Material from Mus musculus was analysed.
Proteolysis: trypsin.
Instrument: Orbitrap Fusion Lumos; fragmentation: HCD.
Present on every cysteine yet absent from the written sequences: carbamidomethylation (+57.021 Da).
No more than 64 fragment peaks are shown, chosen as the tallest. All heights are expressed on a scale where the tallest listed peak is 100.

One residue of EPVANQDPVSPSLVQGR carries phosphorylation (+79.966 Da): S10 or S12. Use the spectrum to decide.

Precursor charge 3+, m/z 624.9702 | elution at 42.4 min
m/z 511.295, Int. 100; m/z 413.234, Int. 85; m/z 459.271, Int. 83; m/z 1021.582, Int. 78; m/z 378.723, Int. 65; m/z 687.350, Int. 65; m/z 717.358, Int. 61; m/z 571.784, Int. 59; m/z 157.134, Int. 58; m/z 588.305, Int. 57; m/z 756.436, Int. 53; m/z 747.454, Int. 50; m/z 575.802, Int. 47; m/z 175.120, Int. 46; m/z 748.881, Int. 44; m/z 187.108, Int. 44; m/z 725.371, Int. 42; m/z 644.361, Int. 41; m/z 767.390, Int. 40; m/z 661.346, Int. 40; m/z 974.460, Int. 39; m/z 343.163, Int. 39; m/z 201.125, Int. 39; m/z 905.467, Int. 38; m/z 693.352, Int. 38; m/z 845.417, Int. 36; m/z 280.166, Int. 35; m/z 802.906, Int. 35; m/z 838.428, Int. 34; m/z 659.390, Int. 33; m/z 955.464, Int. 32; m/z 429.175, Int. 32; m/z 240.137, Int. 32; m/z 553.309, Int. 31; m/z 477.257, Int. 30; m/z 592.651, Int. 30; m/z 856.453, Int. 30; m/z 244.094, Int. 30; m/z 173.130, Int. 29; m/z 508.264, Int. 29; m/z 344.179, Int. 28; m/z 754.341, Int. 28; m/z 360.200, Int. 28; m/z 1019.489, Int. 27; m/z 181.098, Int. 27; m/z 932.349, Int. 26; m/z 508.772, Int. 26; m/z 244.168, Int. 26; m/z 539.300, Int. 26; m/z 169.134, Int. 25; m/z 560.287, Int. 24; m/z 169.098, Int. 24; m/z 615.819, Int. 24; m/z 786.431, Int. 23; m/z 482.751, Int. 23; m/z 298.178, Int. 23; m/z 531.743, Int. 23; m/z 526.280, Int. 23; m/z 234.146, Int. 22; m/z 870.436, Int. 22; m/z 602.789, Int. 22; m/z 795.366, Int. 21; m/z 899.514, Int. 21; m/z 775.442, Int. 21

The location is S10: EPVANQDPVS[+79.9663]PSLVQGR. Fits S10, not S12: y7^2+ at 378.723, y6 at 659.390 and y7 at 756.436.

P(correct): 99%
Ion assignments: 175.120 is y1, 360.200 is y3, 459.271 is y4, 659.390 is y6, 756.436 is y7, 378.723 is y7^2+, 560.287 is y10^2+, 754.341 is b7, 413.234 is y8-98^2+, 1021.582 is y10-98, 511.295 is y10-98^2+, 725.371 is y14-98^2+, 1019.489 is b10-98, 298.178 is a3, 429.175 is int ANQD